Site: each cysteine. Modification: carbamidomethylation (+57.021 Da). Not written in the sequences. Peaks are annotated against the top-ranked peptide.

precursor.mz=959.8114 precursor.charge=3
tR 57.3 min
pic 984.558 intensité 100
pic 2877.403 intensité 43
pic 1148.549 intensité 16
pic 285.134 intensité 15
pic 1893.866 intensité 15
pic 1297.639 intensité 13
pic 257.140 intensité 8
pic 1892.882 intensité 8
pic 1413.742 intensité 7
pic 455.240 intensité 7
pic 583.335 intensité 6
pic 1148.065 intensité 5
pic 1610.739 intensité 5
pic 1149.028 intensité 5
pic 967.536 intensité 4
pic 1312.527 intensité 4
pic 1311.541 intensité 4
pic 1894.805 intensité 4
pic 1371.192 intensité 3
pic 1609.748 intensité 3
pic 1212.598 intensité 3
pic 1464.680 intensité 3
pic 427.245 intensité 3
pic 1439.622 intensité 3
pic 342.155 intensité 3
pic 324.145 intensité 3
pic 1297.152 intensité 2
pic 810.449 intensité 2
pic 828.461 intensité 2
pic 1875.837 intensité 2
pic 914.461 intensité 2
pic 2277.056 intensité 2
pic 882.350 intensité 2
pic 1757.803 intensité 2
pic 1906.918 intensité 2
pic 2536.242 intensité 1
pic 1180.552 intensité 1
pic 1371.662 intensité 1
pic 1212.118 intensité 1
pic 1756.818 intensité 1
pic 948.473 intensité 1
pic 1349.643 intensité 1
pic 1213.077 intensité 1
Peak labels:
984.56,y9
1413.74,y13
2536.24,y22
1297.15,y23++
285.13,b2
342.16,b3
455.24,b4
583.34,b5
1349.64,b11
1464.68,b12
1893.87,b16
967.54,y9-NH3
2277.06,y20-H2O
324.15,b3-H2O
1875.84,b16-H2O
257.14,a2
427.25,a4
2877.40,prec
Best hit: HFGLKPYETFEDINSDPGVSEALRR, probability 0.90
Modified residues: none
Chemical formula: C128H193N35O41
Precursor mass error: +1.1 ppm
Bond coverage: 7 of 24
Measured neutral mass: 2876.412 Da
Order not shown by the fragments: H1-F2, P6-E11, I13-D16, P17-R25

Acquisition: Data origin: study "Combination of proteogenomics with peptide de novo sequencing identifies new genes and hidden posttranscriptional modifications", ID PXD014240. Sample species: Sordaria macrospora. Mycelium ground in liquid nitrogen, buffer extraction, ethanol precipitation, trypsin or GluC digestion; fractionated peptides on Ultimate 3000 nanoLC with Q Exactive HF, or unfractionated on Orbitrap Fusion Lumos for label-free quantification and PRM; PEAKS searches. The protein sample was treated with trypsin for digestion.